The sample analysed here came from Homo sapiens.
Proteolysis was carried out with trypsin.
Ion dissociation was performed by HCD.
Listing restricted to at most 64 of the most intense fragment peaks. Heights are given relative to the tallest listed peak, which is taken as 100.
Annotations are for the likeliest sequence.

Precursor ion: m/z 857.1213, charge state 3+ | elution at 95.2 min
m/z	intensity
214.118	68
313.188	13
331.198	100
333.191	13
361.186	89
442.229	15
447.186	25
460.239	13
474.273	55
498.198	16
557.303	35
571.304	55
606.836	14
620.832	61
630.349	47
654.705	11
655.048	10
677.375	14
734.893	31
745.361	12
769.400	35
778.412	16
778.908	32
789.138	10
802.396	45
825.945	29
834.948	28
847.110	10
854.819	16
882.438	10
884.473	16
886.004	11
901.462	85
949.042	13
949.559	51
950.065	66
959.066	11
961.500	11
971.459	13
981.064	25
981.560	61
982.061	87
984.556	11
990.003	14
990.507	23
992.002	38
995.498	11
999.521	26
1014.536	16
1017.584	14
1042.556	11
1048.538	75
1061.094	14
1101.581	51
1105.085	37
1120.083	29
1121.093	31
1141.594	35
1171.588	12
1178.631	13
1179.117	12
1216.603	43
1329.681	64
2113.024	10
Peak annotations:
331.198 → y3+ +PSK
460.239 → y4+ +E
630.349 → y6+ +GI
745.361 → y7+ +D
802.396 → y8+ +G
901.462 → y9+ +V
1014.536 → y10+ +I
1101.581 → y11+ +S
1216.603 → y12+ +D
1329.681 → y13+ +I
992.002 → y18++
1048.538 → y19++ +L
1105.085 → y20++ +I
1178.631 → y21++ +F
214.118 → b2+ +[Carbamyl]-GL
361.186 → b3+ +F
474.273 → b4+ +I
1141.594 → b9+
571.304 → b9++
620.832 → b10++ +V
677.375 → b11++ +I
734.893 → b12++ +D
778.412 → b13++ +S
834.948 → b14++ +I
884.473 → b15++ +V
1120.083 → b20++
313.188 → y3-H2O+
442.229 → y4-H2O+
769.400 → b13-H2O++
825.945 → b14-H2O++
961.500 → b17-H2O++
990.003 → b18-H2O++
990.507 → b18-NH3++
333.191 → a3+
Proposed sequence: [Carbamyl]-GLFILTC[Carbamidomethyl]RHVIDSIVGDGIEPSK - 99%
Chemical formula: C113H185N31O35S; Theoretical neutral mass: 2568.3370 Da; Mass error: +2.0 ppm; Share of listed intensity explained: 66%; Backbone bonds with an ion: 15 of 22; Organism: Homo sapiens; Stretches of unproven order: G1-L2, T6-H9, G18-I19, P21-K23